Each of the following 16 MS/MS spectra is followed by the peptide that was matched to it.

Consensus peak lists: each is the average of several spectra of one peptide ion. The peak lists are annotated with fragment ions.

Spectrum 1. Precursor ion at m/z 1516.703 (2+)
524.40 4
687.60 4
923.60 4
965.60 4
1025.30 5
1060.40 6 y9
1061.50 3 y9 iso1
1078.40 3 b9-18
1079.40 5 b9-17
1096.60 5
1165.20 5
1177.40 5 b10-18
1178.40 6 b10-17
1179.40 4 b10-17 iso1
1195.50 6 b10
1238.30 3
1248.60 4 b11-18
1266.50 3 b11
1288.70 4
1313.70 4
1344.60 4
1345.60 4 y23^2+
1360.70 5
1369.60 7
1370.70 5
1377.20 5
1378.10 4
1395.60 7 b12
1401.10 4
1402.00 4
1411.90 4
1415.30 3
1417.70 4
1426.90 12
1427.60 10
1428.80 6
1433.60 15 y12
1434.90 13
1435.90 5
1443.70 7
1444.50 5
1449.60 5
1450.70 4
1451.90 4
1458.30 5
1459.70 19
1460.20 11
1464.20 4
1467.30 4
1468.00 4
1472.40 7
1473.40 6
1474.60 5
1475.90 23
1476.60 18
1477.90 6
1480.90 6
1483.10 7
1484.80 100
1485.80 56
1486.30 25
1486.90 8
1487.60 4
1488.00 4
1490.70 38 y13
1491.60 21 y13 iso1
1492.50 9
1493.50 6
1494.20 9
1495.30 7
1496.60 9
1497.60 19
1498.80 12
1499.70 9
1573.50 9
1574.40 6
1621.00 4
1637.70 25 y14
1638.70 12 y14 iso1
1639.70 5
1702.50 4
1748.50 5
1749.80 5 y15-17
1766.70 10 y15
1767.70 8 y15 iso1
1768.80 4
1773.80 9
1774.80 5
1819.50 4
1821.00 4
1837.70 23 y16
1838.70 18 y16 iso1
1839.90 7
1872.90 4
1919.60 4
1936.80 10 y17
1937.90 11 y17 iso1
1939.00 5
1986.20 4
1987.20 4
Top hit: DVQNTFYDIVAEFGPM[+15.9949]EHTQAVDYVK, confident, 99%

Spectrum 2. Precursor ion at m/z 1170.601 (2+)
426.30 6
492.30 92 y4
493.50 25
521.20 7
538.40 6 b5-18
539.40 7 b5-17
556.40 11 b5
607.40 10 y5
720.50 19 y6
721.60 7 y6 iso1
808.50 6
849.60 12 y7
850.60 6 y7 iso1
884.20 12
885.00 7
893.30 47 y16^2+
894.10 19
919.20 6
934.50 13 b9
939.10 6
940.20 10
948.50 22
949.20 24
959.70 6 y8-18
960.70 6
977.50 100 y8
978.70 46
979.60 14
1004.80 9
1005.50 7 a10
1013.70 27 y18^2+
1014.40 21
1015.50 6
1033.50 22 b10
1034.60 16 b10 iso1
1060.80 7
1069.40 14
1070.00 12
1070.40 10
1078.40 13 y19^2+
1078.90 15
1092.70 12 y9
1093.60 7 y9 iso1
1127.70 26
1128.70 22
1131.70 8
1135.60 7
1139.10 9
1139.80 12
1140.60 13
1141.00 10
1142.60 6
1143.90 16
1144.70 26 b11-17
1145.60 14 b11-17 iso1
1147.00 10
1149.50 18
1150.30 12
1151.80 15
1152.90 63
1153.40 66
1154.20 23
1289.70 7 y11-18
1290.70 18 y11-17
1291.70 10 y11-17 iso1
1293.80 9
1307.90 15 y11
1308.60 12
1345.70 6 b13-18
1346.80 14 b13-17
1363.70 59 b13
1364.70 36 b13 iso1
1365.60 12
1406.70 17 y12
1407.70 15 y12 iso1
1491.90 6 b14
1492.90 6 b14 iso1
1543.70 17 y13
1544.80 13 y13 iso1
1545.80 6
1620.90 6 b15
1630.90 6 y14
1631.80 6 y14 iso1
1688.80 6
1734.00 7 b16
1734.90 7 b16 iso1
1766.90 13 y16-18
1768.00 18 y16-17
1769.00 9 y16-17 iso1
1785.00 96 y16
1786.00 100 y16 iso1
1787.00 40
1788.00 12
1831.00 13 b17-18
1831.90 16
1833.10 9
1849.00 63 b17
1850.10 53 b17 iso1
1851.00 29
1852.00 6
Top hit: GKELQPGSHVQSDKEIDAFVR, confident, 99%

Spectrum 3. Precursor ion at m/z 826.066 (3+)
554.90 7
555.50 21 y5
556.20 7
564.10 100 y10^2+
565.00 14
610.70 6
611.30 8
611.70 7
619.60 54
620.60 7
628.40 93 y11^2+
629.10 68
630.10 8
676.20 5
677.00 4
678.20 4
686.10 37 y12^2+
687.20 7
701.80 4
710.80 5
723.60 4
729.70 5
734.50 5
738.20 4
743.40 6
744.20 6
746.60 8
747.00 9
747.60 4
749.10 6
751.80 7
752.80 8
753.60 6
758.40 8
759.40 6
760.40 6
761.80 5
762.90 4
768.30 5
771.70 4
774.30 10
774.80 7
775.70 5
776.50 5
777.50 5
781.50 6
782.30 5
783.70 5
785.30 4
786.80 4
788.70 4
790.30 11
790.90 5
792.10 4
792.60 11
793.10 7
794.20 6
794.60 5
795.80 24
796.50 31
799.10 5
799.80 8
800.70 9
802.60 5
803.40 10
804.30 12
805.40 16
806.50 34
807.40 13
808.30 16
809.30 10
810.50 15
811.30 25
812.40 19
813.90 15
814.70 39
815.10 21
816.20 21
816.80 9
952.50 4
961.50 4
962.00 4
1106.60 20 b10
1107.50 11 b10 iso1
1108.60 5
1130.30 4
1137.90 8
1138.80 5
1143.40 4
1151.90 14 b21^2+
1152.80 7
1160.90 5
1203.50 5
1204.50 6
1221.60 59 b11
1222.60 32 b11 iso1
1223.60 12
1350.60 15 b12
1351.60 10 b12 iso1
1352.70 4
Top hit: FGSGPC[+57.0215]KTRDDEPTC[+57.0215]GRPLGIR, fairly confident, 90%

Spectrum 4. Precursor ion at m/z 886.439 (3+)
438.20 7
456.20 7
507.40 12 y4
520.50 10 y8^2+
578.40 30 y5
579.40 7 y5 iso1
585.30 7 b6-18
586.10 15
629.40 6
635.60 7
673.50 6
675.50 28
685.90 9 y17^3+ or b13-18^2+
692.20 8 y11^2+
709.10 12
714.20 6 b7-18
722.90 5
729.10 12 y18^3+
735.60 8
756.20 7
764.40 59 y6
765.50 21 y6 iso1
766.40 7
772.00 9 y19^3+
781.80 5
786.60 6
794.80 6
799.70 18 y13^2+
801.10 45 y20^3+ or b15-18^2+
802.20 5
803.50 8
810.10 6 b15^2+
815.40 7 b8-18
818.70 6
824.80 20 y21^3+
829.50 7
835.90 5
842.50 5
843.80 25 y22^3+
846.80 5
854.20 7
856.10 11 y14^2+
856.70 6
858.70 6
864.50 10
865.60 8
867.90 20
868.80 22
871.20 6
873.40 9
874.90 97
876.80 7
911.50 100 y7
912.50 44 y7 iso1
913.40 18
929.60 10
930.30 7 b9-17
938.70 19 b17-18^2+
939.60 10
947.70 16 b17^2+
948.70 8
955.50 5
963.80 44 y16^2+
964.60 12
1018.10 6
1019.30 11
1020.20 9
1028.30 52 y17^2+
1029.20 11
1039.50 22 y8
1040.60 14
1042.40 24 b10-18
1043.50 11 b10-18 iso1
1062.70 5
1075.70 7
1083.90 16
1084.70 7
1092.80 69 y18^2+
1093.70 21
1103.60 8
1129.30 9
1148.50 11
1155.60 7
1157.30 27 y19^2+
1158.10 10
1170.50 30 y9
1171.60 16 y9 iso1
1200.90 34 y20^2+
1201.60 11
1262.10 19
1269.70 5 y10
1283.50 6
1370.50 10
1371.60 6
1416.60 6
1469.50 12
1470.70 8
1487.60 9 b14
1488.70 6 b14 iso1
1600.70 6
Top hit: EGASEEETNLSKLVMKFWANFAR, confident, 99%

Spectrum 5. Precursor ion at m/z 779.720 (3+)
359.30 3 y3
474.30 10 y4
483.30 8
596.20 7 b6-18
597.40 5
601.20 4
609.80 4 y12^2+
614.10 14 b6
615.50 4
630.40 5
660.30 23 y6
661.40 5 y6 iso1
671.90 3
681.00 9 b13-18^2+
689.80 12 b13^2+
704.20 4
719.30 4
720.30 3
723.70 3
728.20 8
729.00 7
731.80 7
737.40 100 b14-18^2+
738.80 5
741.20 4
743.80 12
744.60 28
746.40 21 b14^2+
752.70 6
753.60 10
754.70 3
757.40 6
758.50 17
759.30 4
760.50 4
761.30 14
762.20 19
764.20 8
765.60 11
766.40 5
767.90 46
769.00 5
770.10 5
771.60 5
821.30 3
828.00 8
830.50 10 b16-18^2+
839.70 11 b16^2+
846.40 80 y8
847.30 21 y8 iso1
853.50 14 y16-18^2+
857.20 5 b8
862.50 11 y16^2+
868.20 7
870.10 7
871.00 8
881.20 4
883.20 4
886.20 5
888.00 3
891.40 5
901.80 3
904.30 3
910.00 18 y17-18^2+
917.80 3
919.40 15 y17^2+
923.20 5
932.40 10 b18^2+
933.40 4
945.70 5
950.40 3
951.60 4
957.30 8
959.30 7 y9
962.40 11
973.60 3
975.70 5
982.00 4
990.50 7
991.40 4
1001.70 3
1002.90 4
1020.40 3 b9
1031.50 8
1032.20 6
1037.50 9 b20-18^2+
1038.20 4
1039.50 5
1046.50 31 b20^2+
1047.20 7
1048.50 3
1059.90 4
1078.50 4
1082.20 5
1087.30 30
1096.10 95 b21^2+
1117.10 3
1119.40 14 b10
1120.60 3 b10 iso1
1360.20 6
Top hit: EVSNAIDQYVTGTIGEGEDLVK, confident, 99%

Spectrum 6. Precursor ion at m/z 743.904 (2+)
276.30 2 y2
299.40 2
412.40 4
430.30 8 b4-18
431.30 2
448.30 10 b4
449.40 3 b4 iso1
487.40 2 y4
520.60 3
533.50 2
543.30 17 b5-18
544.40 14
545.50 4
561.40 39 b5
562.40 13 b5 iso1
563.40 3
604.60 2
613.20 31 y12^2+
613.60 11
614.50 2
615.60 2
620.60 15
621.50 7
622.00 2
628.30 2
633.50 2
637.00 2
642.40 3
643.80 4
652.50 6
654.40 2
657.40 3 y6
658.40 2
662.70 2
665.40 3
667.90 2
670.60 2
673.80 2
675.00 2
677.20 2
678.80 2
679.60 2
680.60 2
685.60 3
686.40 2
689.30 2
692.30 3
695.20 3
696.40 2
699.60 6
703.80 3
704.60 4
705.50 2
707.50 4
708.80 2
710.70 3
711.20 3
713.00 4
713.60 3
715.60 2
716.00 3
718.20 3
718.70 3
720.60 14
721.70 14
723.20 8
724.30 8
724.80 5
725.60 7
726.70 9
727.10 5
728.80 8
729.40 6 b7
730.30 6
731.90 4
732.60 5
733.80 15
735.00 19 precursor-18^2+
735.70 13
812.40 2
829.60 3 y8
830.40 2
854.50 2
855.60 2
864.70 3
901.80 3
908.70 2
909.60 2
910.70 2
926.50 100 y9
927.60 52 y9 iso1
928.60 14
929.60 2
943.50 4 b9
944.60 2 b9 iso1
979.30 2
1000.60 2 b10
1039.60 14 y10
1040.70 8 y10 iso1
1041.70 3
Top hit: FDGKIPATLGPNTR, confident, 99%

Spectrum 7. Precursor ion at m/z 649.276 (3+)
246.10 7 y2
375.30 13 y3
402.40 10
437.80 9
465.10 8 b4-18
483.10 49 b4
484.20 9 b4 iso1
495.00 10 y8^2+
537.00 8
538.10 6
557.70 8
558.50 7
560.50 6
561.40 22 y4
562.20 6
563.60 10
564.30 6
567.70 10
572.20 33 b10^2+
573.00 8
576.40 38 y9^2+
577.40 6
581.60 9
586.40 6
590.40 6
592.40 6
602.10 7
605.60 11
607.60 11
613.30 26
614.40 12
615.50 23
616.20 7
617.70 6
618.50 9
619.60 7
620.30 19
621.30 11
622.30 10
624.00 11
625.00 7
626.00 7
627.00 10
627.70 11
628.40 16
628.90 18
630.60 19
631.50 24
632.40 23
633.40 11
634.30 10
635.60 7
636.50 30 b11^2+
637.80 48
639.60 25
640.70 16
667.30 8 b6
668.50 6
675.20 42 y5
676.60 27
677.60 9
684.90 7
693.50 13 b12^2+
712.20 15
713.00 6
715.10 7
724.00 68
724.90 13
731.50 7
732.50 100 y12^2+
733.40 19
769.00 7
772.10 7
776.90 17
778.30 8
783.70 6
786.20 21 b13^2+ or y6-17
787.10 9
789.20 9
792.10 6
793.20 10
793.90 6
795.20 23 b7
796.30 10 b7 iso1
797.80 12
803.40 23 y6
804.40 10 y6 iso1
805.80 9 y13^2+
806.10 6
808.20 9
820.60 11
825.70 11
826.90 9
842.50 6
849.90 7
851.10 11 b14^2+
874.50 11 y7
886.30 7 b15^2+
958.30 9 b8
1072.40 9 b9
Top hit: DGYM[+15.9949]PSQYNAQNWEAR, confident, 99%

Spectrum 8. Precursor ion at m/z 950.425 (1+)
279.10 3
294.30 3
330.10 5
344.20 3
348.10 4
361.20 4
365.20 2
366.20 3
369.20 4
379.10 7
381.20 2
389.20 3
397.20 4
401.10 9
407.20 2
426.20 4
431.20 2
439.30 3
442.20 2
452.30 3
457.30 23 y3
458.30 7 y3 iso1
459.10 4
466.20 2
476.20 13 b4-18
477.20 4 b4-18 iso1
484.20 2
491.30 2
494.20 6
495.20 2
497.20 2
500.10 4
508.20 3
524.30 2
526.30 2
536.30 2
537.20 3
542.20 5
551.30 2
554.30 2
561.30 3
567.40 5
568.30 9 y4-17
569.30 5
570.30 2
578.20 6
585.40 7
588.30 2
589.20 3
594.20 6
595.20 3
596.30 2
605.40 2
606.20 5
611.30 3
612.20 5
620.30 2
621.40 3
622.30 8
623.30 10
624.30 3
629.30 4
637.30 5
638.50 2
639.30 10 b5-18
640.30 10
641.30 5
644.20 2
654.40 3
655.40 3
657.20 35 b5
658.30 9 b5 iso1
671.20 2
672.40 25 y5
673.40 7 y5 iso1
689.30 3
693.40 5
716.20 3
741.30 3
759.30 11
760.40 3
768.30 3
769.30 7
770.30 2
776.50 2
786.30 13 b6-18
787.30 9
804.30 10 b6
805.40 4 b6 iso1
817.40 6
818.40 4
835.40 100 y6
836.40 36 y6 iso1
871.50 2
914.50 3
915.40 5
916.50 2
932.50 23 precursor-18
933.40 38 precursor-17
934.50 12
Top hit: DYSQYFK, confident, 99%

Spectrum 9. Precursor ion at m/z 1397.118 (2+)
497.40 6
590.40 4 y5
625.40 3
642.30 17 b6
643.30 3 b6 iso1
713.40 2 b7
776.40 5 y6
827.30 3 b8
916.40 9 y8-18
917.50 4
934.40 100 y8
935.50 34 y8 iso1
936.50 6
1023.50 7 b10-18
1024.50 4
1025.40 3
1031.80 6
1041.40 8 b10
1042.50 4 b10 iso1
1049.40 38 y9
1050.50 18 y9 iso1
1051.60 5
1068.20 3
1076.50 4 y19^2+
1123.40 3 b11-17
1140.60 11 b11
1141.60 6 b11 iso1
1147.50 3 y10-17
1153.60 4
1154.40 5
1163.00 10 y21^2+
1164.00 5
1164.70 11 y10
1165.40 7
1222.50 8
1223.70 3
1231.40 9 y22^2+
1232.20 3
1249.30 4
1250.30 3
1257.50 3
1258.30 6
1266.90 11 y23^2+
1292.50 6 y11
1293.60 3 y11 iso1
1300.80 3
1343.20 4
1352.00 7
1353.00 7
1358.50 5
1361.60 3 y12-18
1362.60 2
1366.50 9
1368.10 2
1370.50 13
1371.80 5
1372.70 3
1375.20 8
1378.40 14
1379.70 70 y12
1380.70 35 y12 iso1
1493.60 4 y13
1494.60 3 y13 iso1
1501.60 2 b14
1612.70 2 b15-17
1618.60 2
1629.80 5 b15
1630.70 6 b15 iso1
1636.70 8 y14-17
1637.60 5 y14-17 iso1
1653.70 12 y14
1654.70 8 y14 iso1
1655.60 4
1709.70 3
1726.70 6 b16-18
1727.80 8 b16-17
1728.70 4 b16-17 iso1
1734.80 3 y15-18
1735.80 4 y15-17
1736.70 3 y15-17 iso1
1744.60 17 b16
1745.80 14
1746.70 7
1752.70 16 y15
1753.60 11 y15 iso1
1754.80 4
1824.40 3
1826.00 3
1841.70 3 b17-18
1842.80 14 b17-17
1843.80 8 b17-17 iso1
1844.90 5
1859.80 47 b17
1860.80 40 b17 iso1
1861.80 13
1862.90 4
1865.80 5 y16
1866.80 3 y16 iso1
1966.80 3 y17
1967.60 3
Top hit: FNAHGDANTIVC[+57.0215]NSKDDGTWGTEQR, confident, 99%

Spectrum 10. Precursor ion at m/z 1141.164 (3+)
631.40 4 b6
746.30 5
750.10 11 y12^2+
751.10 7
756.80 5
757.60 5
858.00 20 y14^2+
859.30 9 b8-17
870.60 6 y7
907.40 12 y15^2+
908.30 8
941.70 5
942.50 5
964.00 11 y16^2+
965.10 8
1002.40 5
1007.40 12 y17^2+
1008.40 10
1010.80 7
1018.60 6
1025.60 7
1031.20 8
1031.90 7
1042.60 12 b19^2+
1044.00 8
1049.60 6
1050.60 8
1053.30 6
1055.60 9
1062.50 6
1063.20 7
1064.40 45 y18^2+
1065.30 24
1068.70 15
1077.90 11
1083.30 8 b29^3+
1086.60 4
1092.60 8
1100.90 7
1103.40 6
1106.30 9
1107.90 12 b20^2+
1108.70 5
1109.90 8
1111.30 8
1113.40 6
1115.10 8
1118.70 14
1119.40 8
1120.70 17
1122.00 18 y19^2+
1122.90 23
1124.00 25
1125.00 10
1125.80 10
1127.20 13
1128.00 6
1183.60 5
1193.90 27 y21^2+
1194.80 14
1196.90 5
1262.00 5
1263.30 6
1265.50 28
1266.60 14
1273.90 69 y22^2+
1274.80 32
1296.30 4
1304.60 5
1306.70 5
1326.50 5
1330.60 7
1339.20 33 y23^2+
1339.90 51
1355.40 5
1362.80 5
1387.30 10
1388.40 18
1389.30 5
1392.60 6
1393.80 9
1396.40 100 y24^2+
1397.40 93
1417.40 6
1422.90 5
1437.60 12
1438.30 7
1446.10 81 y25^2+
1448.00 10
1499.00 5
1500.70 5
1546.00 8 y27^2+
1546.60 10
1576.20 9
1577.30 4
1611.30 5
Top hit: AMESLVNMC[+57.0215]SGDLSLVTDC[+57.0215]MEHALTSC[+57.0215]HPR, confident, 99%

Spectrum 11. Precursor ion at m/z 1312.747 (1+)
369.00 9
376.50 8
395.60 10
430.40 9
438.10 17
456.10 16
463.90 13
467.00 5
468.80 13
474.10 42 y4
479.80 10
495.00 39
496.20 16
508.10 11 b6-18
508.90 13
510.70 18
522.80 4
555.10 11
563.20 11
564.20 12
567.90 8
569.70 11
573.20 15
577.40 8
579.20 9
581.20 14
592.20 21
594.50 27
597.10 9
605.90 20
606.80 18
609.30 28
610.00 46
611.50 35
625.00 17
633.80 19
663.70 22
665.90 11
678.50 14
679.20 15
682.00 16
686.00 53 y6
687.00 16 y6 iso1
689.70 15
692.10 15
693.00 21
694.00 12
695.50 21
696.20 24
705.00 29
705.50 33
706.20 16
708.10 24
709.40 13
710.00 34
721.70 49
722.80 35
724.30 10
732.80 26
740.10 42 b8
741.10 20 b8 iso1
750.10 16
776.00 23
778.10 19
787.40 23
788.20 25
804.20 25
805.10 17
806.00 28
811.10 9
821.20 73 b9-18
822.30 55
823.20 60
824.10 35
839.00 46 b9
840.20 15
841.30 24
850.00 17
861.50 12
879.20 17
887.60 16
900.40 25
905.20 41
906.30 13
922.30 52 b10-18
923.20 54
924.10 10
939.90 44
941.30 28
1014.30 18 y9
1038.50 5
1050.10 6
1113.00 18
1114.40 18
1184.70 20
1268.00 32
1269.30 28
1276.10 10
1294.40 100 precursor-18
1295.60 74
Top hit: GAAVNLTLVTPEK, confident, 99%

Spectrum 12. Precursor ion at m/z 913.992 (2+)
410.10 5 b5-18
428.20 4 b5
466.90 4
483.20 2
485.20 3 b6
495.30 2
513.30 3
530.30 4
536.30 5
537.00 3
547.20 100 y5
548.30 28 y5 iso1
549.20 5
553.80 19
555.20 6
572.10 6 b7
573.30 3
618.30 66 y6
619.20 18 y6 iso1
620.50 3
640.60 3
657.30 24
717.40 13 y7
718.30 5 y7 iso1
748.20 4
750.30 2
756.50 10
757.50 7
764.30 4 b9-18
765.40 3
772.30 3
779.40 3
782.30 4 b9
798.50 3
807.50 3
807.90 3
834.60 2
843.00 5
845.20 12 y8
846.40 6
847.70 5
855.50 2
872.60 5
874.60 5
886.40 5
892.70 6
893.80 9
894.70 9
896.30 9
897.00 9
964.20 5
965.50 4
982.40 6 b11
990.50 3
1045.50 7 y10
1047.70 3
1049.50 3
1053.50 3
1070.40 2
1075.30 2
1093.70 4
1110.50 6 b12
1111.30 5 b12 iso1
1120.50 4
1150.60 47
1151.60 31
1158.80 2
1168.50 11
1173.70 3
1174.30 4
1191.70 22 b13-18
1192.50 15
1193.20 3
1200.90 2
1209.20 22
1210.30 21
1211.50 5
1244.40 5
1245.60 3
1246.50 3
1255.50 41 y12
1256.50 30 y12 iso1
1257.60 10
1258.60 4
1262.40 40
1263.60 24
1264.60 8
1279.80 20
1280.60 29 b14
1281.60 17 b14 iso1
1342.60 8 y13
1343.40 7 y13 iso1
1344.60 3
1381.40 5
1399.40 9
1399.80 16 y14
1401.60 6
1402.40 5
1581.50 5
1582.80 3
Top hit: AAATLGSPLEAQVAPGFAR, confident, 99%

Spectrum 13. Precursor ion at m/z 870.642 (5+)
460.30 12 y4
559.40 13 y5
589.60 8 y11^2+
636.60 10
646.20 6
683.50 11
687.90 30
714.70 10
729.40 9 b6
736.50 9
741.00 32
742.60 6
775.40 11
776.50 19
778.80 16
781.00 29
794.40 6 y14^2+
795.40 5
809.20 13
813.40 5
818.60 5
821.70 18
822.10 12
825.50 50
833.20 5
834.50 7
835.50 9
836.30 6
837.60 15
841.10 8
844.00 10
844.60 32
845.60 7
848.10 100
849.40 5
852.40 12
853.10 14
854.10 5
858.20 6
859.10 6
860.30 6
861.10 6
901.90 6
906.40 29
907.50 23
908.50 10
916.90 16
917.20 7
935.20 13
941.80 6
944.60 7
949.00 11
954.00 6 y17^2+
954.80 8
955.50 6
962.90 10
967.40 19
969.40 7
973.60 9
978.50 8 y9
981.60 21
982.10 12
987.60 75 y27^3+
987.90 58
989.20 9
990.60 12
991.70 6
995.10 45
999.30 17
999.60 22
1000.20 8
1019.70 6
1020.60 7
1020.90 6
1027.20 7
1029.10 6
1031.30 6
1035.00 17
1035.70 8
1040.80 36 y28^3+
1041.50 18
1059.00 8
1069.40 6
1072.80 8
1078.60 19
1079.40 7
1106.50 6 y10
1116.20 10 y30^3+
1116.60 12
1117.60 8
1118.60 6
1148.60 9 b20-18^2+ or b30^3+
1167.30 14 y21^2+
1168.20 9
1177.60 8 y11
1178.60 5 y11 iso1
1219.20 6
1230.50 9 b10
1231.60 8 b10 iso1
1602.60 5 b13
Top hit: DLKQEDFQLLC[+57.0215]PDGTKKPVTEFATC[+57.0215]HLAQAPNHVVVSR, confident, 99%

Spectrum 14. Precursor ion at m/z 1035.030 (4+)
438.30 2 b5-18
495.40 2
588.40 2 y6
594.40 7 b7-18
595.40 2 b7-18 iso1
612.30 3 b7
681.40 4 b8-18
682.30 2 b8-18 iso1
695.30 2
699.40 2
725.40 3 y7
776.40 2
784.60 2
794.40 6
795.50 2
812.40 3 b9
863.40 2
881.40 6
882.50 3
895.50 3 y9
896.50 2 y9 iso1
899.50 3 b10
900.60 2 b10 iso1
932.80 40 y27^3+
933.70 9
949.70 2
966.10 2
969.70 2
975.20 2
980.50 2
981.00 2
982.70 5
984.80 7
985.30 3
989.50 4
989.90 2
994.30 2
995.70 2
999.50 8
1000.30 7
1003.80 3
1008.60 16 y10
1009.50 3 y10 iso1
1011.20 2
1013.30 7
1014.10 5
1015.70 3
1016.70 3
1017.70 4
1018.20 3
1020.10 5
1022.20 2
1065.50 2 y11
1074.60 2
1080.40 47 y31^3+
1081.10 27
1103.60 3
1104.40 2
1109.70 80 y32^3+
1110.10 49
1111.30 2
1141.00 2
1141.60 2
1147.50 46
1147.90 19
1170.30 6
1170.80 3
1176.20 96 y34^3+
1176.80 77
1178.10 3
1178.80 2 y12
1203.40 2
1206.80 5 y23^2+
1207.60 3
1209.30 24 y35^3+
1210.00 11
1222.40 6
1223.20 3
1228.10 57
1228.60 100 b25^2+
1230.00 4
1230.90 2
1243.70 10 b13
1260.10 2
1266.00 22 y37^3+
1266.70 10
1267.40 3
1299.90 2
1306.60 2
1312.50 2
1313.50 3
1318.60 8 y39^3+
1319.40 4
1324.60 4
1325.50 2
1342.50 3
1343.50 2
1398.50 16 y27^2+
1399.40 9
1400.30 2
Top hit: AIGTLGVSLSPC[+57.0215]SVPGTKPTFELAADEMELGLGIHGEAGVR, confident, 99%

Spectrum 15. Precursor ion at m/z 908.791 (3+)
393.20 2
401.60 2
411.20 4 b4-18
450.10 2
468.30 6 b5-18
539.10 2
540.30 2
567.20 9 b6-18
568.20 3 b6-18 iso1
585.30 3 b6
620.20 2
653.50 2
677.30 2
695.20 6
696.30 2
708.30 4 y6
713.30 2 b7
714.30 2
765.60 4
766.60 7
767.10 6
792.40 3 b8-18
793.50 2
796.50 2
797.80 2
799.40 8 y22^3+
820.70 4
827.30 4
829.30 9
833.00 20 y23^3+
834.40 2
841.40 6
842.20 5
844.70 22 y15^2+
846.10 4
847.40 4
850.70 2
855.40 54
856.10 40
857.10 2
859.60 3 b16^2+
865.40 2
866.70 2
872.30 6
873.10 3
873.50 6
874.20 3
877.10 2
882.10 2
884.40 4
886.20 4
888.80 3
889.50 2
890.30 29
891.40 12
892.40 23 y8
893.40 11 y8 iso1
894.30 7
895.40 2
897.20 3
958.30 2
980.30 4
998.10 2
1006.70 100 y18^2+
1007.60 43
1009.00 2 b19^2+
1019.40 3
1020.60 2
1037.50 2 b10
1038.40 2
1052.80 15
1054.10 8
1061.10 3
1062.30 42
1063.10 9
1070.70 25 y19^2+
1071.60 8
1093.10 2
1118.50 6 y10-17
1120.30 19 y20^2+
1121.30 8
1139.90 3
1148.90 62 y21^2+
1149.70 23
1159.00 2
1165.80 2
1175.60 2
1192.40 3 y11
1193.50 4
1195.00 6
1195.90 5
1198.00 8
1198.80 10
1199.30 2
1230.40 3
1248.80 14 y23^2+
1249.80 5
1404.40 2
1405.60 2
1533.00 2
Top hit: EVTVGVQPQVRPEIGQDPSPAYSDR, confident, 99%

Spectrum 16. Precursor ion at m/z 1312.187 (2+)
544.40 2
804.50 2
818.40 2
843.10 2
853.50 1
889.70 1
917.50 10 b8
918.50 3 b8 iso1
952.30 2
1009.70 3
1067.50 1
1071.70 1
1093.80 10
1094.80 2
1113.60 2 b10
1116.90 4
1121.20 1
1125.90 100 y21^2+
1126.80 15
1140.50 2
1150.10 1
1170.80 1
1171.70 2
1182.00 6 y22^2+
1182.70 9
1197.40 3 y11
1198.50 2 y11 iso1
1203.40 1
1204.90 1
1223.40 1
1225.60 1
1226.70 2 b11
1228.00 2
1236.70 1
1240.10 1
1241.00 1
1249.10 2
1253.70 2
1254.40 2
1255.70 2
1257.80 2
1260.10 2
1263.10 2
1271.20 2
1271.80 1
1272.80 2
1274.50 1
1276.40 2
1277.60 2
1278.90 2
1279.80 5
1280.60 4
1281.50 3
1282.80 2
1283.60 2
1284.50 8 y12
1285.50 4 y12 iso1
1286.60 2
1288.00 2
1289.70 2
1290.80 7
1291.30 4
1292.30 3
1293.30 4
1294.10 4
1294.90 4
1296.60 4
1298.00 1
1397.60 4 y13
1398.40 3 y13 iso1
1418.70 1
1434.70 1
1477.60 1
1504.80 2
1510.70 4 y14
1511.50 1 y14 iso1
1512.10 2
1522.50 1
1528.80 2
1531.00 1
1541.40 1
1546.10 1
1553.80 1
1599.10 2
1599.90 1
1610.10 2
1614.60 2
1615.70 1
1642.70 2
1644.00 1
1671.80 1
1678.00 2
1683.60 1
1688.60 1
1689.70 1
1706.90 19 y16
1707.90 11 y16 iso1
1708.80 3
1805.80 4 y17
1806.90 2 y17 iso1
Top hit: FILPPSYVPVILSGMGGPM[+15.9949]TFIDR, fairly confident, 95% or FILPPSYVPVILSGM[+15.9949]GGPMTFIDR, doubtful, 5%
Same sequence; the site is what is uncertain.

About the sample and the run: The sample originates from Rattus norvegicus. Spectra were acquired by CID fragmentation. The fragment scans are low resolution (about ±0.5 m/z).